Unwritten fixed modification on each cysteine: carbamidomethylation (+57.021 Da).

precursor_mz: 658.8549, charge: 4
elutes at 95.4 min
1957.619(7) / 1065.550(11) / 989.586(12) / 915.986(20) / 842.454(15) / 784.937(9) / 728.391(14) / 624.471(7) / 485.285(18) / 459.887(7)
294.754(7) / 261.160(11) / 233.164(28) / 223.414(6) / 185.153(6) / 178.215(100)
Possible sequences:
  FLEIGK[GG]FDLSQNHPLGMAIFLK, 90%
Modified residues: a diglycine remnant of ubiquitin on K6; Mass error: +0.8 ppm; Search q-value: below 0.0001; Protein: Fatty acid synthase (FASN, P49327); Location: 1766-1787; Organism: Homo sapiens; Measured neutral mass: 2631.390 Da; Residues whose order the peaks leave open: F1-L2, E3-I4, G5-K6, S10-H13, P14-K22
Assigned peaks: 233.164 -> a2; 261.160 -> b2; 485.285 -> b4-18; 728.391 -> y13(2+); 784.937 -> y14(2+); 842.454 -> y15(2+); 915.986 -> y16(2+); 989.586 -> y9; 1065.550 -> y18(2+)

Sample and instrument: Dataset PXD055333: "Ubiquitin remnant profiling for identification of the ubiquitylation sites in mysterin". Derived from Homo sapiens. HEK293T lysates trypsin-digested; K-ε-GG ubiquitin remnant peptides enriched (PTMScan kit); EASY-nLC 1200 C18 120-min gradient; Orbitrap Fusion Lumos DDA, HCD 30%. Conditions of this sample: strain: HEK293T; material: cells; genotype: mysterin ATPase mutant (K2426A/K2775A) overexpression; extract: K-ε-GG ubiquitin remnant peptide enrichment. Protein digestion was performed with trypsin. For these measurements the instrument was Orbitrap Fusion Lumos and fragmentation was done by HCD.